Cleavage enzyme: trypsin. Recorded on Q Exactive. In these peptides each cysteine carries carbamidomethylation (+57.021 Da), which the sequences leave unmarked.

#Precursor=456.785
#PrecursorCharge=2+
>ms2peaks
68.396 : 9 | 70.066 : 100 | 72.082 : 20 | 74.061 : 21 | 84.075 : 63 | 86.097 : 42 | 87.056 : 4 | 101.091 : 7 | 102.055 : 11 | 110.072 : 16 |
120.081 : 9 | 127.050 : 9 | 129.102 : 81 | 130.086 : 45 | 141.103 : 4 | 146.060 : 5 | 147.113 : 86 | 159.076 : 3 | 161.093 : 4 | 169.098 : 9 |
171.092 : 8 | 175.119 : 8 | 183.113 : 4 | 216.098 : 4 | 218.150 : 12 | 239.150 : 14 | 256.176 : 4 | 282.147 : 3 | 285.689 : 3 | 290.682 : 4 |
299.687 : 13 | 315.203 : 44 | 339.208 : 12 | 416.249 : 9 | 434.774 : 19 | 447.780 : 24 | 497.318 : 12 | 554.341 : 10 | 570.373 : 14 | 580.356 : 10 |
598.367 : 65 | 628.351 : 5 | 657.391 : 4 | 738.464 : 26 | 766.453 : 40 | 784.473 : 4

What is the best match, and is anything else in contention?
VRIQTPAK (0.99)

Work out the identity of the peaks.
147.113: y1, 218.150: y2, 315.203: y3, 416.249: y4, 657.391: y6, 256.176: b2, 497.318: b4, 598.367: b5, 299.687: b5++, 766.453: b7, 129.102: y1-H2O, 130.086: y1-NH3, 239.150: b2-NH3, 580.356: b5-H2O, 290.682: b5-H2O++, 339.208: b6-H2O++, 570.373: a5, 738.464: a7, 447.780: precursor-H2O++, 141.103: internal PA-CO, 169.098: internal PA, 70.066: imm P, 72.082: imm V, 74.061: imm T, 86.097: imm L/I